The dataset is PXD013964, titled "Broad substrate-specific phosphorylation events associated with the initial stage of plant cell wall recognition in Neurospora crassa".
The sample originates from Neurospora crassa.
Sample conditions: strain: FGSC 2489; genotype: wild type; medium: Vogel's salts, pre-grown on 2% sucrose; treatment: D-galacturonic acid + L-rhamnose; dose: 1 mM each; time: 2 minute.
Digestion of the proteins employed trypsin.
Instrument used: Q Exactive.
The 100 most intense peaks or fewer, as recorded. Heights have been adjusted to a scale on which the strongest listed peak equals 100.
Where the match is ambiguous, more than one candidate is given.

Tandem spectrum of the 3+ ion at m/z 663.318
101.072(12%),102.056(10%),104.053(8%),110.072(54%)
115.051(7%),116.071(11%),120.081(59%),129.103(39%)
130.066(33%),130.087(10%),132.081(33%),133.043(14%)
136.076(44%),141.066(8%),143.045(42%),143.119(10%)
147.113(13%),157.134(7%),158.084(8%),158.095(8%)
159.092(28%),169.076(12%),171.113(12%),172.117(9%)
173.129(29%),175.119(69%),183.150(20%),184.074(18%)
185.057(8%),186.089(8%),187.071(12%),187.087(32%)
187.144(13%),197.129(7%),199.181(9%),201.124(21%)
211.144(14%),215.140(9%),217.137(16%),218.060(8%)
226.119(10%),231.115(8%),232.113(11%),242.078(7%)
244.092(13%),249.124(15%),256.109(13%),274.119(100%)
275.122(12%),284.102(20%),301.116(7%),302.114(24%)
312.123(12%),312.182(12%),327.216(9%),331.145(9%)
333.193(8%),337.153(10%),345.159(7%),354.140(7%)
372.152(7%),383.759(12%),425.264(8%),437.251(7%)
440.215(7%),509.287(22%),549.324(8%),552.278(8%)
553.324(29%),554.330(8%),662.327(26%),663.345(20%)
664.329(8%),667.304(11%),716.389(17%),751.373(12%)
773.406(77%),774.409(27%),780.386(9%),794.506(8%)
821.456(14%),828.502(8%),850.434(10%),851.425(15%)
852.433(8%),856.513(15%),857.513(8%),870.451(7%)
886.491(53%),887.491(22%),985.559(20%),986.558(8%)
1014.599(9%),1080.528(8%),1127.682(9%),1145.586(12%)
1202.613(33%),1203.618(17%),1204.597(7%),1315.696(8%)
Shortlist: {"DWGGEGALGC[Carbamidomethyl]VLGYGALHR": 0.99}
PTMs: carbamidomethylation on C10
Elemental formula: C87H130N26O26S
Calculated mass: 1986.9370 Da
Explained intensity: 44%
Backbone bonds with an ion: 12 of 18
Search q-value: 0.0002
Stretches of unproven order: D1-W2, G3-A7, G15-A16
Peak identities:
  175.119 y1
  312.182 y2
  425.264 y3
  553.324 y5
  716.389 y6
  773.406 y7
  886.491 y8
  985.559 y9
  1145.586 y10
  1202.613 y11
  1315.696 y12
  302.114 b2
  158.095 y1-NH3
  284.102 b2-H2O
  274.119 a2
  244.092 int. GGE
  301.116 int. GGEG
  331.145 int. LGC[Carbamidomethyl]
  102.056 imm(E)
  110.072 imm(H)
  133.043 imm(C(cam))
  136.076 imm(Y)
  159.092 imm(W)
  275.122 a2 13C
  554.330 y5 13C
  774.409 y7 13C
  887.491 y8 13C
  986.558 y9 13C
  1203.618 y11 13C